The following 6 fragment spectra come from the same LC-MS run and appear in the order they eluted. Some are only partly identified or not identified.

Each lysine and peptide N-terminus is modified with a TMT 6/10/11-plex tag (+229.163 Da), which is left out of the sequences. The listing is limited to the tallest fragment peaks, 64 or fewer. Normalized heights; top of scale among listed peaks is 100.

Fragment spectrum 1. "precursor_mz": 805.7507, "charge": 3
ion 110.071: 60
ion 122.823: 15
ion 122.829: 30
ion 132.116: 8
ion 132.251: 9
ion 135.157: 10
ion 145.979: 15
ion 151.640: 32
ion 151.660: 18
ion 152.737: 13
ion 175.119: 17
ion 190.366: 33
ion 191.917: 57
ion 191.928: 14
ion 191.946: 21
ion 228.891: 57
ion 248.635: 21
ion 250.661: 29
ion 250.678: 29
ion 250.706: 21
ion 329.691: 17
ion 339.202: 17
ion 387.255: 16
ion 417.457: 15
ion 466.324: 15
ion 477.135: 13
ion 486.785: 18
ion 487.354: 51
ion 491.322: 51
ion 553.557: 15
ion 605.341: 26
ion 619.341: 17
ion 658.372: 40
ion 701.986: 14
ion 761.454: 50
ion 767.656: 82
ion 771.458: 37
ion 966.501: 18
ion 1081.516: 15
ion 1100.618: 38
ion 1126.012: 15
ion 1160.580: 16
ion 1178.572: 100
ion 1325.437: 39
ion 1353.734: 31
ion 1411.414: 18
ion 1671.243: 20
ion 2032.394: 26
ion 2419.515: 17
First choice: ATQQILTDHPDAEVTVYER (strong)
Order not shown by the fragments: A1-Q4, L6-D8, D11-E18
Explained peaks: y10 = 1178.57 | H immonium = 110.07 | b4 = 658.37 | b8 = 1100.62 | b5 = 771.46 | b9 2+ = 619.34 | y1 = 175.12 | y9 = 1081.52

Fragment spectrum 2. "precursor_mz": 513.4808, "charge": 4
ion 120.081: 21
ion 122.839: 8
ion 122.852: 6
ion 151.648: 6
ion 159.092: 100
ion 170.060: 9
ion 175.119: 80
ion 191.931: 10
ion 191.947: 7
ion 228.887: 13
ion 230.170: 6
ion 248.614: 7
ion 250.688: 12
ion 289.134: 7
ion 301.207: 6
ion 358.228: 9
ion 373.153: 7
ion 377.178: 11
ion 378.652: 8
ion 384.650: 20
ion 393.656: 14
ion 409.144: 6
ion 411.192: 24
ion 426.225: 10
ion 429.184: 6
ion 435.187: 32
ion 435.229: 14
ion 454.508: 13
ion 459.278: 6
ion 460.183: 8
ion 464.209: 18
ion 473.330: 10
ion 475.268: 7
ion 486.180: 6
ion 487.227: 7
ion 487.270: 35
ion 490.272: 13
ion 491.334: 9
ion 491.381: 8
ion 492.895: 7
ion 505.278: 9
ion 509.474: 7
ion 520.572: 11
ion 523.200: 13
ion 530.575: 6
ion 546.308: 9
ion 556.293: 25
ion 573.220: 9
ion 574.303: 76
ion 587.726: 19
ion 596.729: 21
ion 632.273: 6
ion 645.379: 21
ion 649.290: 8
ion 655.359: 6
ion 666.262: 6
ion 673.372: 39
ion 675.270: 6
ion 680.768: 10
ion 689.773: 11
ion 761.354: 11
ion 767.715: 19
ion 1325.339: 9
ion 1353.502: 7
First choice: AGESVWFGSDVGQSSDR and a calcium ion in place of two protons (+37.947 Da), position not fixed by the fragments (strong)
Explained peaks: W immonium = 159.09 | y1 = 175.12 | b4 = 574.30 | b5 = 673.37 | b3 = 487.27 | b4-H2O = 556.29 | F immonium = 120.08 | a5 = 645.38 | y11 2+ = 596.73 | y11-H2O 2+ = 587.73 | y4 = 464.21 | y10 2+ = 523.20 | y12 2+ = 689.77 | y3 = 377.18 | y12-H2O 2+ = 680.77 | a4 = 546.31 | b2 = 358.23 | y6 = 649.29 | b1 = 301.21 | b5-H2O = 655.36 | a3 = 459.28 | tag ion = 230.17

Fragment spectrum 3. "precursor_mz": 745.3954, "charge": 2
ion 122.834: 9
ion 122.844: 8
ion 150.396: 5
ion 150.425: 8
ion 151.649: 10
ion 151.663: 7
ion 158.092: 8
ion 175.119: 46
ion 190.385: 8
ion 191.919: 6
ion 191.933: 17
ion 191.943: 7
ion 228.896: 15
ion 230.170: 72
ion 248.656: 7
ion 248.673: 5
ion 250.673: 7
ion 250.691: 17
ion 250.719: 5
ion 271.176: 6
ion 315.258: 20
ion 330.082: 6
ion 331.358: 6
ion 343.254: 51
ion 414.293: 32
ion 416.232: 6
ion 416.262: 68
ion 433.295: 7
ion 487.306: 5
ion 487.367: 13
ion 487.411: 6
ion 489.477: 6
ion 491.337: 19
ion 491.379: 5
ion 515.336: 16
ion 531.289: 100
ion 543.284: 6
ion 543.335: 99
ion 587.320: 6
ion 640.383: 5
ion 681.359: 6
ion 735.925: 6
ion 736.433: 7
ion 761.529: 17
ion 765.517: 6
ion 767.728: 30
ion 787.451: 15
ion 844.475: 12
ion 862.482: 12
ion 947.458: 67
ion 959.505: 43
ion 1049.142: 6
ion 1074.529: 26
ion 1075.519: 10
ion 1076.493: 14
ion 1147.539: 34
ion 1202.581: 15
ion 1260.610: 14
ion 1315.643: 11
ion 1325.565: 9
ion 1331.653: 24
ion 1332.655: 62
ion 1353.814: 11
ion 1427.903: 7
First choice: LAEPFGN[+0.9840]DQIR (very strong)
Order not shown by the fragments: none
Explained peaks: y4 = 531.29 | b3 = 543.34 | tag ion = 230.17 | y3 = 416.26 | y8 = 947.46 | b1 = 343.25 | y1 = 175.12 | b7 = 959.51 | y10 = 1147.54 | b2 = 414.29 | b8 = 1074.53 | a1 = 315.26 | a3 = 515.34 | b5 = 787.45 | b9 = 1202.58 | y9 = 1076.49 | b6 = 844.48 | y1-NH3 = 158.09 | y2-NH3 = 271.18 | b4 = 640.38

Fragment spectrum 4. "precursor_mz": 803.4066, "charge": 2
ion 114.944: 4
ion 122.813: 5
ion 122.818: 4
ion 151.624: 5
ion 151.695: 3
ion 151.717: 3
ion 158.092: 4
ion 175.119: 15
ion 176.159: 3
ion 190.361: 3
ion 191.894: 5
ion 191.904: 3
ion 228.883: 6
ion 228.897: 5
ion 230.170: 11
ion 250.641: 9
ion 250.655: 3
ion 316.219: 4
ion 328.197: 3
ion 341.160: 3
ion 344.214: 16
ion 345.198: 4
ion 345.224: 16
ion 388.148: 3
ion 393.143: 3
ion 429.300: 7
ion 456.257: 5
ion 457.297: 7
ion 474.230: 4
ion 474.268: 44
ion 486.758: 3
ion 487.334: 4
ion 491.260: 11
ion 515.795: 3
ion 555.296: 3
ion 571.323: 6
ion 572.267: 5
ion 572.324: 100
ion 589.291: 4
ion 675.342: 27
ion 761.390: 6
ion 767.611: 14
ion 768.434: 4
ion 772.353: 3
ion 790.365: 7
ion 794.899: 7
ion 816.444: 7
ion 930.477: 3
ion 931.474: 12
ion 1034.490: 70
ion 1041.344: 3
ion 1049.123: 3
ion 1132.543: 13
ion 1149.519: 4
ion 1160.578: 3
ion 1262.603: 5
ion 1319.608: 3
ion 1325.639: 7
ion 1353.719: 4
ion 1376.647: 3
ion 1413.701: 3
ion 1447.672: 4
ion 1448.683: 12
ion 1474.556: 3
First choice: NLDPFNSN[+0.9840]EGIR (strong); else NLDPFN[+0.9840]SNEGIR (very weak)
The peaks do not settle the modification site.
Order not shown by the fragments: P4-F5, G10-I11
Explained peaks for the leading candidate: b3 = 572.32 | y9 = 1034.49 | y4 = 474.27 | b1 = 344.21 | y3 = 345.22 | y1 = 175.12 | b8 = 1132.54 | tag ion = 230.17 | b2 = 457.30 | b5 = 816.44 | y7 = 790.37 | prec-NH3 2+ = 794.90 | a2 = 429.30 | y5-NH3 = 572.27 | y11 = 1262.60 | y4-H2O = 456.26 | a1 = 316.22 | y1-NH3 = 158.09 | y10 = 1149.52 | y5 = 589.29 | b6 = 930.48 | b3-NH3 = 555.30 | y7-H2O = 772.35 | y3-NH3 = 328.20 | b11-H2O = 1413.70

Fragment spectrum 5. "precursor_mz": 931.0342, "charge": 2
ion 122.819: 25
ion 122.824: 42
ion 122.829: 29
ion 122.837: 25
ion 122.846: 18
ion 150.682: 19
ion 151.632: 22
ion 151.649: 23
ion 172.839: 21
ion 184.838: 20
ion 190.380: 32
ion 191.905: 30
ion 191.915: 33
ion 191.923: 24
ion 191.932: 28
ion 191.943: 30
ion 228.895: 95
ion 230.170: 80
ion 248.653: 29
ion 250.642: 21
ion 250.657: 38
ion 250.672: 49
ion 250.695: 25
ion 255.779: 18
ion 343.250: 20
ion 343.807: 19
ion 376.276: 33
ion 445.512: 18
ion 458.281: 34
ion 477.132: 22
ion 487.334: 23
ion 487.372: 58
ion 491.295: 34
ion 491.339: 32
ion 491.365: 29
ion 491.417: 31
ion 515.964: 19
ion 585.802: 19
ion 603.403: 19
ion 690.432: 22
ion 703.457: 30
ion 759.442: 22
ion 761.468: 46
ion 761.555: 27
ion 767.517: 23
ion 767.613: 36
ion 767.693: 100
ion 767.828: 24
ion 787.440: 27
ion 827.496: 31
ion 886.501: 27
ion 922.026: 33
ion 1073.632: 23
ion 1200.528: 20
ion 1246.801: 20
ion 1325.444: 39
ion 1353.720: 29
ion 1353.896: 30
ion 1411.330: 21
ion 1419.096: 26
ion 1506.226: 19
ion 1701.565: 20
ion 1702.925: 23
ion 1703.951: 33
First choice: IDETVVFHSLNK isolated at M+1 (strong)
Order not shown by the fragments: E3-V5, L10-N11
Explained peaks: tag ion = 230.17 | b2 = 458.28 | prec-NH3 2+ = 922.03 | y1 = 376.28 | y5 = 827.50 | b6 = 886.50 | b5 = 787.44 | y7 = 1073.63 | a5 = 759.44 | y4 = 690.43 | b1 = 343.25 | y3 = 603.40

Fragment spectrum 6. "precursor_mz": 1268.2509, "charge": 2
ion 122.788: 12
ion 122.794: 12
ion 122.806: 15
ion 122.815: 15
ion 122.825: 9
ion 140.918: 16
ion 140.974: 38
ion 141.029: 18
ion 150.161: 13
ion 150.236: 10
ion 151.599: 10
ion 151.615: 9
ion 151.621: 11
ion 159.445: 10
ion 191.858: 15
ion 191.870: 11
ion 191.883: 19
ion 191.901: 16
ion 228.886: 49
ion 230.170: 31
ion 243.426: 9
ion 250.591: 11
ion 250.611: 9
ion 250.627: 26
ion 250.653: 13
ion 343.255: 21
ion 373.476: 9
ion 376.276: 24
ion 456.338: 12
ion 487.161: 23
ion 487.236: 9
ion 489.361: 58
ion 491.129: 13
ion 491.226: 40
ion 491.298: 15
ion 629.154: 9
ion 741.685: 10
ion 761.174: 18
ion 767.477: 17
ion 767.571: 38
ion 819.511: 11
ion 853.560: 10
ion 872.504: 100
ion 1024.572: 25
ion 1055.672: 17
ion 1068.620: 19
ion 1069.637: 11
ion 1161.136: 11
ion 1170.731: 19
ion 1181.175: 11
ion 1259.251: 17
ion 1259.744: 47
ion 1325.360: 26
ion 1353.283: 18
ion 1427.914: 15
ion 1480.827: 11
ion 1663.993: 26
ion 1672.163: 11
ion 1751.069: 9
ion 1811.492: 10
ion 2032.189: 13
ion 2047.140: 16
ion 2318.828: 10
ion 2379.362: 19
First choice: LILSSGVRPN[+0.9840]SLPVPGNDLK (moderate)
Explained peaks: y6 = 872.50 | y2 = 489.36 | prec-NH3 2+ = 1259.74 | tag ion = 230.17 | b14 = 1663.99 | y1 = 376.28 | b1 = 343.26 | y8 = 1068.62 | b8 = 1055.67 | prec-H2O 2+ = 1259.25 | b18 = 2047.14 | b2 = 456.34 | y12 = 1480.83

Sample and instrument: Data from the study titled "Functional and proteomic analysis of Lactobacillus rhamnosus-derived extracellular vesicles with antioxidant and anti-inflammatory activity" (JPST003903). The sample analysed here came from Lacticaseibacillus rhamnosus. Conditions of this sample: strain: BS-Pro-8 (KCTC 15876BP); material: bacterial vesicles (extracellular vesicles and cell-derived vesicles, pooled); method: TMT 6-plex, nano-LC C18, Orbitrap Exploris 480; tmt channels: extracellular vesicles and cell-derived vesicles. Proteolysis was carried out with trypsin. Ions fragmented via HCD.